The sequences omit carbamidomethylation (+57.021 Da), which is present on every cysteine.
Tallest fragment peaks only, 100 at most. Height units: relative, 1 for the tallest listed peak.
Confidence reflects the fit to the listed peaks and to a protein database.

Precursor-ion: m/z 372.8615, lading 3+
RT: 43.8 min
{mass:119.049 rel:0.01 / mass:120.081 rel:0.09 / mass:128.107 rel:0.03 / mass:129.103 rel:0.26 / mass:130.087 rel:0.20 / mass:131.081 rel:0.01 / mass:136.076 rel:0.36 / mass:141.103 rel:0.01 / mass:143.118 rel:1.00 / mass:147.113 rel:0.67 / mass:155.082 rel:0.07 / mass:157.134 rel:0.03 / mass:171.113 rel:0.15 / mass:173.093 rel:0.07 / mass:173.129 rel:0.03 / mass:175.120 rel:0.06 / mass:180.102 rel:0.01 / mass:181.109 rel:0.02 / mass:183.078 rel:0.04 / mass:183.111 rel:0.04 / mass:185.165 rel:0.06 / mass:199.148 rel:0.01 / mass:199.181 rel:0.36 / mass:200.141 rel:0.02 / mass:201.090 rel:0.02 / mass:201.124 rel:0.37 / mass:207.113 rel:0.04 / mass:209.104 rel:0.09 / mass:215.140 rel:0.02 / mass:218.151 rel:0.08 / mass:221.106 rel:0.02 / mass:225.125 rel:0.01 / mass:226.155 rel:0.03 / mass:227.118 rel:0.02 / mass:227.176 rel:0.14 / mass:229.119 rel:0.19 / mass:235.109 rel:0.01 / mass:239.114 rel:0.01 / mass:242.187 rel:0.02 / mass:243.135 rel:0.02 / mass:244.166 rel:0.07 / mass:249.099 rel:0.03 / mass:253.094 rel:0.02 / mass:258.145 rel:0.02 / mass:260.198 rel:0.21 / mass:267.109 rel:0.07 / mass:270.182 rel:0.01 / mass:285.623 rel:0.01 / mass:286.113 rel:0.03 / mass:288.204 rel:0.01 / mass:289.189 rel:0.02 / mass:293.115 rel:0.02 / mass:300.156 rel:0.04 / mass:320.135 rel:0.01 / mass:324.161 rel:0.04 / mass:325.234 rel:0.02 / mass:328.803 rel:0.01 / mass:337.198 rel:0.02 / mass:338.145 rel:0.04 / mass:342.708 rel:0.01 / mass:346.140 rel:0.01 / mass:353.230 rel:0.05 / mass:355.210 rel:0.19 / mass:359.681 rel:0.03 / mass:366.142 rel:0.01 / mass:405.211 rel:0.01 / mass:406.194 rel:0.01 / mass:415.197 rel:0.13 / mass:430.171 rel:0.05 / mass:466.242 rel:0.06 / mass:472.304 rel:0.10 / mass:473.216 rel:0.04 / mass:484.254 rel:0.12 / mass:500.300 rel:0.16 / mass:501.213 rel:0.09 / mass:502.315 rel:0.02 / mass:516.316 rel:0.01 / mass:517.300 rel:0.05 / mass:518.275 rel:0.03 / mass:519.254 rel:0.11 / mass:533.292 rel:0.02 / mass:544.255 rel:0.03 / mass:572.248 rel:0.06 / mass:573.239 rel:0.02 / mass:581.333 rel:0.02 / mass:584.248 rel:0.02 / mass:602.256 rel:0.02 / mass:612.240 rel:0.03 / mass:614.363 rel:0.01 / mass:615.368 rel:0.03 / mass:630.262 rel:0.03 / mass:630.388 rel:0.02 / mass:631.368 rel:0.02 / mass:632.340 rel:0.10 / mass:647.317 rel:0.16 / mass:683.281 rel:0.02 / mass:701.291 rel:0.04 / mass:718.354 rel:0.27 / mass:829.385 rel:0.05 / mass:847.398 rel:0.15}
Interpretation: GLVEAYEHAK - 99%
Modifications: none; Elemental formula: C50H77N13O16; Cleavages seen: 8 of 9; Order not fixed by the main ion series: G1-L2
Interpreted peaks: [(147.11, "y1"), (218.15, "y2"), (355.21, "y3"), (484.25, "y4"), (647.32, "y5"), (324.16, "y5^2"), (718.35, "y6"), (359.68, "y6^2"), (847.40, "y7"), (171.11, "b2"), (270.18, "b3"), (129.10, "y1-18"), (130.09, "y1-17"), (200.14, "y2-18"), (201.12, "y2-17"), (337.20, "y3-18"), (466.24, "y4-18"), (829.39, "y7-18"), (415.20, "y7-18^2"), (143.12, "a2"), (242.19, "a3"), (181.11, "int. HA-28"), (207.11, "int. AY-28"), (209.10, "int. HA"), (229.12, "int. VE"), (235.11, "int. AY"), (239.11, "int. EH-28"), (249.10, "int. EH-18"), (267.11, "int. EH"), (293.12, "int. YE"), (300.16, "int. VEA"), (320.14, "int. EHA-18"), (338.15, "int. EHA"), (430.17, "int. YEH"), (501.21, "int. AYEH"), (136.08, "imm Y")]

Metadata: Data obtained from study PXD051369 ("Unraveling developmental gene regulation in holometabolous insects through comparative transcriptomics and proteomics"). The analysed material came from Bombyx mori. Sample details: material: whole animal; time: pupa, day 3 post-pupation; stage: pupa. The protease here was trypsin. Spectra from Orbitrap Exploris 480, fragmentation method HCD.